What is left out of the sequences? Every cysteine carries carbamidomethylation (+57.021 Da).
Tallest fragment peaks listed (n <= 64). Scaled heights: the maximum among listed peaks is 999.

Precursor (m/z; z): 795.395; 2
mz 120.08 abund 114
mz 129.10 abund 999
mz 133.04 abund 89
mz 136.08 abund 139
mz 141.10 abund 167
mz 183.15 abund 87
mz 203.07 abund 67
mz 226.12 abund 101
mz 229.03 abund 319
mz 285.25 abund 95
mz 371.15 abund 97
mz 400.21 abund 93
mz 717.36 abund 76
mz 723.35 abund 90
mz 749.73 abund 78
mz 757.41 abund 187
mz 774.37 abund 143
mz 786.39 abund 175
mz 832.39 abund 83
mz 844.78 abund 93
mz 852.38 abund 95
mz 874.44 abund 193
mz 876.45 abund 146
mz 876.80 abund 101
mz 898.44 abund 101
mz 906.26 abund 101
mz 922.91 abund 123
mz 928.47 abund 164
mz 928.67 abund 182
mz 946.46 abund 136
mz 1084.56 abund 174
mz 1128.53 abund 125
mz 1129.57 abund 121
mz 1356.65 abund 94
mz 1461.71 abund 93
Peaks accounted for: 120.08: F immonium, 133.04: C(cam) immonium, 136.08: Y immonium, 786.39: precursor-H2O++, 852.38: b7, 898.44: y7, 1128.53: b9, 1356.65: b11, 1461.71: y12
Matches:
  KTVTDFCYLLDKS: fairly high, 90%
PTMs: only the fixed ones
Monoisotopic mass: 1588.7807 Da
Backbone bonds with an ion: 5 of 12
Protein match: Protein SCAI (SCAI, Q8N9R8)
Position in protein: 57-69
Taxon: Homo sapiens
Residues the ladder does not order: T2-F6, Y8-L9, L10-D11, K12-S13

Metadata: The sample originates from Homo sapiens. Enzymatic digestion was performed using Lys-N. Fragmentation: HCD; instrument: Orbitrap Eclipse.